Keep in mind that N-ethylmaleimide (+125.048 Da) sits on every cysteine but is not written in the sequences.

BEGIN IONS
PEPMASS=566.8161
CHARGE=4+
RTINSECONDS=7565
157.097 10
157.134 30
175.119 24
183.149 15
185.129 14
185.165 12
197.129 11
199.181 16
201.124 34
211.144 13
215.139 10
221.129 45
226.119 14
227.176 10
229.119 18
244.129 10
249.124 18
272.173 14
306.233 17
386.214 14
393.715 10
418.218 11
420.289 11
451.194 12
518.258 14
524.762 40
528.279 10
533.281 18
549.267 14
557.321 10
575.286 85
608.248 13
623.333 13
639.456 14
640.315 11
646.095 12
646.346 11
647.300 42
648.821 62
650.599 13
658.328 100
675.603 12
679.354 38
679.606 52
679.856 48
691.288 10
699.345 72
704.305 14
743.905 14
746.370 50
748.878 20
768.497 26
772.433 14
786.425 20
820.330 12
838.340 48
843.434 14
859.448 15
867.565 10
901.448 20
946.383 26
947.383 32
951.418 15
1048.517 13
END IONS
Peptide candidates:
1. KKLIGVEVTFTFDKPANSNR (confident, 99%)
Modifications: none
Molecular formula: C102H166N28O30
Calculated mass: 2263.2325 Da
Precursor mass error: +1.2 ppm
Intensity explained: 36%
Protein match: Staphylococcal nuclease domain-containing protein 1 (Tudor-SN, Q9W0S7)
Species: Drosophila melanogaster
Observed mass: 2263.235 Da
Order taken from the database: K1-V6, P15-N19
Peaks accounted for: y_6 (658.328), y_10^2+ (575.286), y_12^2+ (699.345), y_11^2+ (648.821), y_9^2+ (524.762), b_7 (768.497), y_1 (175.119), y_8 (901.448), y_7 (786.425), y_13^2+ (748.878), b_6 (639.456), y_9 (1048.517), y_6-H2O (640.315), y_7^2+ (393.715), b_8 (867.565)

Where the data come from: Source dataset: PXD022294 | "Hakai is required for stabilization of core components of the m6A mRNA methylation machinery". Species sampled: Drosophila melanogaster. Conditions of this sample: strain: S2R+; material: cells; genotype: control knockdown (lacZ dsRNA). Cleavage enzyme: trypsin. Fragment spectra were generated by HCD and measured on Q Exactive Plus.